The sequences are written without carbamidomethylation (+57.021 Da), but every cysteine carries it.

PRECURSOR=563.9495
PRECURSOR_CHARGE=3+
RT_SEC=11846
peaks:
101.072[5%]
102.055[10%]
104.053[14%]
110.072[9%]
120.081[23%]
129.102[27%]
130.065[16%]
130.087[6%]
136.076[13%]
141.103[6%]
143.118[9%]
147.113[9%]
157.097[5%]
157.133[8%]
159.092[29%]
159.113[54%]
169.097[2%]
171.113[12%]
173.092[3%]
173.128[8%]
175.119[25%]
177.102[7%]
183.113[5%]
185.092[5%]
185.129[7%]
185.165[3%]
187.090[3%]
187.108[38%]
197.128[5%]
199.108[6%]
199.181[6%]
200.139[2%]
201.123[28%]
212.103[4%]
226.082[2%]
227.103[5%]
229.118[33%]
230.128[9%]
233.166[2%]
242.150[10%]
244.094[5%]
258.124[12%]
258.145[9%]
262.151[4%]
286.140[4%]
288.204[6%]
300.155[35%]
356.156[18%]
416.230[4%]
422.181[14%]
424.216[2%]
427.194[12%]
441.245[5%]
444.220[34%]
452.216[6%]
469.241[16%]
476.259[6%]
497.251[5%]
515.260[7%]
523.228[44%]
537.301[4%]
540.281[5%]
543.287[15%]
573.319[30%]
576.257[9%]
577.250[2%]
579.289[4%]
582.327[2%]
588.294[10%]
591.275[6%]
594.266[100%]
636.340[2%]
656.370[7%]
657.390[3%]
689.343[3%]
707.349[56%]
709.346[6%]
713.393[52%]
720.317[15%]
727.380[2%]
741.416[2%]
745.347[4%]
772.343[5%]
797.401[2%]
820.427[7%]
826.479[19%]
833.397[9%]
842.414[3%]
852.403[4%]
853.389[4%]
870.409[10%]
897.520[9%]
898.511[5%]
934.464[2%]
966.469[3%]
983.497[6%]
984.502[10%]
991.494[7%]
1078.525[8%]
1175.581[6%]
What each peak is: {"y5": 594.266, "y6": 707.349, "a2": 159.113, "y4": 523.228, "b2": 187.108, "b4": 444.220, "W immonium": 159.092, "y1": 175.119, "int. PSGN": 356.156, "int. PSGNL": 469.241, "y3": 422.181, "int. VA": 171.113, "int. AW": 258.124, "y11^2+": 588.294, "b9": 870.409, "int. AW-CO": 230.128, "y5-H2O": 576.257, "b3": 258.145, "int. VA-CO": 143.118, "int. LA-CO": 157.133, "y10": 1078.525, "y9": 991.494, "b5": 515.260, "y7": 820.427, "int. LA": 185.129, "b10": 983.497, "y11": 1175.581, "int. PS": 185.092, "b5-H2O": 497.251, "int. PS-CO": 157.097, "y2": 262.151, "b9-H2O": 852.403, "a4": 416.230, "y11-H2O^2+": 579.289, "b9-NH3": 853.389, "b10-NH3": 966.469, "y6-H2O": 689.343, "int. AT": 173.092, "a9": 842.414, "b2-H2O": 169.097, "y8": 934.464, "int. PSGNLL": 582.327}
Rank 1: SVAWAPSGNLLATCSR
Reliability: 0.99
PTMs: only the fixed ones | Calculated monoisotopic mass: 1688.8304 Da | Mass error: -2.2 ppm | Share of listed intensity explained: 52% | Bonds covered: 14 of 15 | Species: Homo sapiens | Precursor neutral mass: 1688.827 Da | Residues the ladder does not order: S1-V2

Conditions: The sample under study is from Homo sapiens. Recorded for this sample: material: cell line; strain: PEO1. Proteolysis: trypsin. The fragmentation method was HCD.